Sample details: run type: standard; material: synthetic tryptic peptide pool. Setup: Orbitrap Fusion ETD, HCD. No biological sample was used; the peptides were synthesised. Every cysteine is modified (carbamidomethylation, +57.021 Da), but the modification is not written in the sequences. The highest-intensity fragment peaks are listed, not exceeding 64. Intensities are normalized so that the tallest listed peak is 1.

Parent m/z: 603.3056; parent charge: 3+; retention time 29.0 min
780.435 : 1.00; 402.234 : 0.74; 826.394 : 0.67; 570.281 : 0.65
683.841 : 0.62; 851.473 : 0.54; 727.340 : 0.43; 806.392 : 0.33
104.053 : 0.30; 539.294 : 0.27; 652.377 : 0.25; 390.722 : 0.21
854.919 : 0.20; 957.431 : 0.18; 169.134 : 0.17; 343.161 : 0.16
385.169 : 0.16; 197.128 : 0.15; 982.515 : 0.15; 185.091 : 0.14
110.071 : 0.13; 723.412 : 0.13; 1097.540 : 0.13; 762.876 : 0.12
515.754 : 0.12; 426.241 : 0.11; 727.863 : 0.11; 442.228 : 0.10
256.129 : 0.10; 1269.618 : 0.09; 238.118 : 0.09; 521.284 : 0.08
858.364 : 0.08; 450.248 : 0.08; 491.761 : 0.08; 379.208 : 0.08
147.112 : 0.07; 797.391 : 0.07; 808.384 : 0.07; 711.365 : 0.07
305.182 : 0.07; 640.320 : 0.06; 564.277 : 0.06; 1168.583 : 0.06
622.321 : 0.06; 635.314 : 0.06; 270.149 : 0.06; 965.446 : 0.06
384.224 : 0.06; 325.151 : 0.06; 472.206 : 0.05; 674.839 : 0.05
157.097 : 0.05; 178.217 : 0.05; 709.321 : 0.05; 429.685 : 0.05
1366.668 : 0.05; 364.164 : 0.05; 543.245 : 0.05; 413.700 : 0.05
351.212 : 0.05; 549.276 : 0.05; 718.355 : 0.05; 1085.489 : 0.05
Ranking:
#1 VPSASPTADMAGALHPSAK	99%
Modifications: none
Elemental formula: C77H126N22O26S
Monoisotopic mass: 1806.8934 Da
Intensity explained: 83%
Bonds covered: 16 of 18
Observed mass: 1806.895 Da
Stretches of unproven order: A4-S5, S17-A18
Marked peaks: 104.05: Imm-M; 110.07: Imm-H; 147.11: y(1); 157.10: internal-PS-CO; 169.13: a(2); 185.09: internal-PS; 197.13: b(2); 238.12: internal-PSA-H2O; 256.13: internal-PSA; 270.15: y(5)++; 305.18: y(3); 343.16: internal-PSAS; 379.21: internal-GALH; 384.22: y(4)-H2O; 385.17: internal-PTAD; 390.72: y(8)++; 402.23: y(4); 426.24: y(9)++; 442.23: b(5); 491.76: y(10)++; 549.28: y(11)++; 570.28: y(18)+++; 622.32: b(7)-H2O; 635.31: y(13)++; 640.32: b(7); 652.38: y(6); 674.84: y(14)-H2O++; 683.84: y(14)++; 711.37: b(8); 718.36: y(15)-H2O++; 723.41: y(7); 762.88: y(16)++; 780.44: y(8); 797.39: y(17)-H2O++; 806.39: y(17)++; 808.38: b(9)-H2O; 826.39: b(9); 851.47: y(9); 854.92: y(18)++; 957.43: b(10); 982.52: y(10); 1085.49: b(12); 1097.54: y(11); 1168.58: y(12); 1269.62: b(14); 1366.67: y(14)